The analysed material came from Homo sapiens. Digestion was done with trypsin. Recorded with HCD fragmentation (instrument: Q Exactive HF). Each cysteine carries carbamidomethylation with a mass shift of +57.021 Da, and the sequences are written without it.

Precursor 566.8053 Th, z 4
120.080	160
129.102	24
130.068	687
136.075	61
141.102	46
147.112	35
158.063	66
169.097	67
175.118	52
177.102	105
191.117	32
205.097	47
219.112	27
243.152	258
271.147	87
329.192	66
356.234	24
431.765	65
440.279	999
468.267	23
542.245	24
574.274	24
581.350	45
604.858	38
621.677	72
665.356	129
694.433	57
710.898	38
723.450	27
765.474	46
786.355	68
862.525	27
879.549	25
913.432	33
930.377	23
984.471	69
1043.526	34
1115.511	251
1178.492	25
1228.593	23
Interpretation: [+26.0157]-MIMATNRPDTLDPALLRPGR (90%)
Share of listed intensity explained: 74%
Bonds covered: 11 of 19
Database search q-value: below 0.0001
Protein's organism: Homo sapiens
Precursor neutral mass: 2263.192 Da
Ions assigned:
- 175.12: y1
- 329.19: y3
- 243.15: y4^2
- 356.23: y6^2
- 879.55: y8
- 440.28: y8^2
- 604.86: y11^2
- 710.90: y13^2
- 621.68: y17^3
- 665.36: y18^3
- 158.06: b1
- 271.15: b2
- 574.27: b5
- 468.27: y4-17
- 581.35: y5-17
- 694.43: y6-17
- 765.47: y7-17
- 862.53: y8-17
- 431.77: y8-17^2
- 130.07: a1
- 141.10: PA-28 internal
- 169.10: PA internal
- 542.25: PDTLD internal